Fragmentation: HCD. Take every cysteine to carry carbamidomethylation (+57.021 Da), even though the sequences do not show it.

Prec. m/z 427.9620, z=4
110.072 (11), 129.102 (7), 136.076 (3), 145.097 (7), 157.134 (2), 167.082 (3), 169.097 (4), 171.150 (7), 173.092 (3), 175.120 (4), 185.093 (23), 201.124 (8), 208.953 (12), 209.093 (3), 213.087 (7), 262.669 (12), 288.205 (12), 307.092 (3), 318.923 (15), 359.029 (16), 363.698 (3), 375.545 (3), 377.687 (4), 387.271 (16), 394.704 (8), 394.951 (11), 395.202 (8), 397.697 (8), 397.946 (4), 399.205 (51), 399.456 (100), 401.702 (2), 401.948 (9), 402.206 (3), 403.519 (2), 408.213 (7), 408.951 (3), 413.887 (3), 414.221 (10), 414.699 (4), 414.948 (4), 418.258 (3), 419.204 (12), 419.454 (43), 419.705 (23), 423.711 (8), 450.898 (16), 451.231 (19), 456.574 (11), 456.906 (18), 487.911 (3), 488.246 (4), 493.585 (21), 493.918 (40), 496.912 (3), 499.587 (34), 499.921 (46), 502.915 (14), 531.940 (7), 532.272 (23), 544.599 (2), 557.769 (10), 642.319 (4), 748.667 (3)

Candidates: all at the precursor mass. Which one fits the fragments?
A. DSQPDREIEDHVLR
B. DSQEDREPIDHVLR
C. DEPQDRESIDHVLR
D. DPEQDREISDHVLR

D.

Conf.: 0.99
Marked peaks:
110.07	Imm-H
175.12	y1
185.09	a2
213.09	b2
262.67	y4 2+
288.21	y2
363.70	y6 2+
375.55	y9 3+
387.27	y3
399.21	y13 4+
413.89	y10 3+
423.71	p-NH3 4+
456.57	y11 3+
456.91	y11 3+ 13C
499.59	y12 3+
499.92	y12 3+ 13C
531.94	y13 3+